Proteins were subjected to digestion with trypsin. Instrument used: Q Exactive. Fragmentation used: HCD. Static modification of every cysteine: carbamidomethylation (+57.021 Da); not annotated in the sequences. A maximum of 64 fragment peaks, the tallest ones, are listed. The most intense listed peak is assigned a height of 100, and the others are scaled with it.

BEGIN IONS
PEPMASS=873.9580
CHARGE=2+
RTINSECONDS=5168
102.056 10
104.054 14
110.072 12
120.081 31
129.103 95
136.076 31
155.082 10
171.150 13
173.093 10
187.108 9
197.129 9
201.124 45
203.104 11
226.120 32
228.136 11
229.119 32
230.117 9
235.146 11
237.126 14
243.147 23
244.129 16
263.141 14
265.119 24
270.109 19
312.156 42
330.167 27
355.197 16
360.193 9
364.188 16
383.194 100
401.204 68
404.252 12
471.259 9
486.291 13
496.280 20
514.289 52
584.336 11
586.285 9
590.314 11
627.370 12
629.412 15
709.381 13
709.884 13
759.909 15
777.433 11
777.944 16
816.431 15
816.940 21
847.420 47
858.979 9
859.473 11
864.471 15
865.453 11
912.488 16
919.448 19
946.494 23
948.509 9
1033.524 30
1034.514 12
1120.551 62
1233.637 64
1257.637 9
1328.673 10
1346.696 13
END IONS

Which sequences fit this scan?
1. DLTAILSSVGAEADKEK [very high]

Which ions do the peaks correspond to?
102.06 Imm-E; 129.10 y1-H2O; 155.08 internal-TA-H2O; 173.09 internal-TA; 187.11 internal-SV; 201.12 a2; 228.14 internal-VGA; 229.12 b2; 244.13 internal-DK; 312.16 b3-H2O; 330.17 b3; 383.19 b4-H2O; 401.20 b4; 404.25 y3; 486.29 a5; 496.28 b5-H2O; 514.29 b5; 590.31 y5; 627.37 b6; 709.38 y14^2; 709.88 y14^2 13C; 759.91 y15^2; 847.42 y8; 865.45 p-NH3^2; 946.49 y9; 1033.52 y10; 1120.55 y11; 1233.64 y12

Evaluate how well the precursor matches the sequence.
Calculation gives m/z 873.9596, hence an error of -1.9 ppm.

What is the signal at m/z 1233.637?
That peak, m/z 1233.637, is y12: the last 12 residues (LSSVGAEADKEK), charge 1+.

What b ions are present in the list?
b2, b3, b4, b5 and b6.

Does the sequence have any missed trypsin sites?
1: after K15.